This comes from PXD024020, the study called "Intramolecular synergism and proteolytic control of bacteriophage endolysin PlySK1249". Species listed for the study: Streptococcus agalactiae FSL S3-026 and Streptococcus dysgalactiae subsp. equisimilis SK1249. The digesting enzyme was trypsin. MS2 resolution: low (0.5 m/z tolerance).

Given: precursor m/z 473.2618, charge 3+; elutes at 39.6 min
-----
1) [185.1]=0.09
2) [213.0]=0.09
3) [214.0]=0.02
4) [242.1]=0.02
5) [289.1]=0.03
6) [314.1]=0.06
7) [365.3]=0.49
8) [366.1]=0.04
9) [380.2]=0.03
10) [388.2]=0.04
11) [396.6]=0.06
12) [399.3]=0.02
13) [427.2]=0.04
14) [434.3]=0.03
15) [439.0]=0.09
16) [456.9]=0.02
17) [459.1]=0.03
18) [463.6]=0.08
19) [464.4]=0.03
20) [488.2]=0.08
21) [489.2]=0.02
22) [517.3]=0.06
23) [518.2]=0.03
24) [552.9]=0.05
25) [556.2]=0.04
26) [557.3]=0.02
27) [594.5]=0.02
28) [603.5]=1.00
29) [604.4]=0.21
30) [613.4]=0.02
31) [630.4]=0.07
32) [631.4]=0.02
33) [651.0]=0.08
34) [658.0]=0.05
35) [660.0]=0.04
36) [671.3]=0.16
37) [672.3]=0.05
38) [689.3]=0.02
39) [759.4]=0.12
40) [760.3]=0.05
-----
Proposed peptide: VLTYPDLKPTDR (good)
Mods: none
Chemical formula: C64H104N16O20
Calculated mass: 1416.7613 Da
Mass error: +1.6 ppm
Backbone bonds with an ion: 5 of 11
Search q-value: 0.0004
Measured neutral mass: 1416.764 Da
Stretches of unproven order: Y4-D6, L7-K8, P9-R12
Interpreted peaks: {"185.1": "a2", "213.0": "b2", "314.1": "b3", "365.3": "y6(2+)", "459.1": "b4-H2O", "488.2": "y4", "489.2": "y4 13C", "552.9": "y9(2+)", "603.5": "y10(2+)", "660.0": "y11(2+)", "671.3": "b6-H2O", "672.3": "b6-H2O 13C", "689.3": "b6"}